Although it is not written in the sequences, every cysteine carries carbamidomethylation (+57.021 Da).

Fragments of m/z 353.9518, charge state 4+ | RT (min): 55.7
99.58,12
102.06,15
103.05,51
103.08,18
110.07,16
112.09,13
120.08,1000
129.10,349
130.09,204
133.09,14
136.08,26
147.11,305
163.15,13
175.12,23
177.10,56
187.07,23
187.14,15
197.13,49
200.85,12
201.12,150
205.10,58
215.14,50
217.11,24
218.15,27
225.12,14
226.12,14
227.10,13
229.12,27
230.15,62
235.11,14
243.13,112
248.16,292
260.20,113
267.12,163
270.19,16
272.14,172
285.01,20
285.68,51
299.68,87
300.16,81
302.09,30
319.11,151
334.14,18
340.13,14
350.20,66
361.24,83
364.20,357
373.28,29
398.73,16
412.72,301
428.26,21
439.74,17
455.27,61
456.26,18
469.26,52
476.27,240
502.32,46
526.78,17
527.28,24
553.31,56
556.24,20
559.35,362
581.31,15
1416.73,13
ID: RN(+0.98)GRIEPLDITK
Confidence: secure
Competing matches: n/a
Calculated mass: 1411.7783 Da; Mass error: -0.2 ppm; Share of listed intensity explained: 46%; Protein's organism: Helicobacter pylori; Measured neutral mass: 1411.778 Da; Stretches of unproven order: R1-N2, G3-R4
Peaks accounted for:
99.58,12 "unassigned"
102.06,15 "imm E"
103.05,51 "unassigned"
103.08,18 "unassigned"
110.07,16 "unassigned"
112.09,13 "imm R-NH3"
120.08,1000 "unassigned"
129.10,349 "y1-H2O"
130.09,204 "y1-NH3"
133.09,14 "unassigned"
136.08,26 "unassigned"
147.11,305 "y1"
163.15,13 "unassigned"
175.12,23 "unassigned"
177.10,56 "unassigned"
187.07,23 "unassigned"
187.14,15 "unassigned"
197.13,49 "unassigned"
200.85,12 "unassigned"
201.12,150 "unassigned"
205.10,58 "unassigned"
215.14,50 "unassigned"
217.11,24 "unassigned"
218.15,27 "unassigned"
225.12,14 "unassigned"
226.12,14 "unassigned"
227.10,13 "unassigned"
229.12,27 "unassigned"
230.15,62 "y2-H2O"
235.11,14 "unassigned"
243.13,112 "b4^2+"
248.16,292 "y2"
260.20,113 "unassigned"
267.12,163 "unassigned"
270.19,16 "unassigned"
272.14,172 "b2"
285.01,20 "unassigned"
285.68,51 "unassigned"
299.68,87 "b5^2+"
300.16,81 "unassigned"
302.09,30 "unassigned"
319.11,151 "unassigned"
334.14,18 "unassigned"
340.13,14 "unassigned"
350.20,66 "unassigned"
361.24,83 "y3"
364.20,357 "b6^2+"
373.28,29 "unassigned"
398.73,16 "unassigned"
412.72,301 "b7^2+"
428.26,21 "unassigned"
439.74,17 "unassigned"
455.27,61 "unassigned"
456.26,18 "y8-NH3^2+"
469.26,52 "b8^2+"
476.27,240 "y4"
502.32,46 "unassigned"
526.78,17 "unassigned"
527.28,24 "unassigned"
553.31,56 "unassigned"
556.24,20 "unassigned"
559.35,362 "unassigned"
581.31,15 "b5-NH3"
1416.73,13 "unassigned"

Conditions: Sample details: organism: Helicobacter pylori. Proteolysis was carried out with trypsin.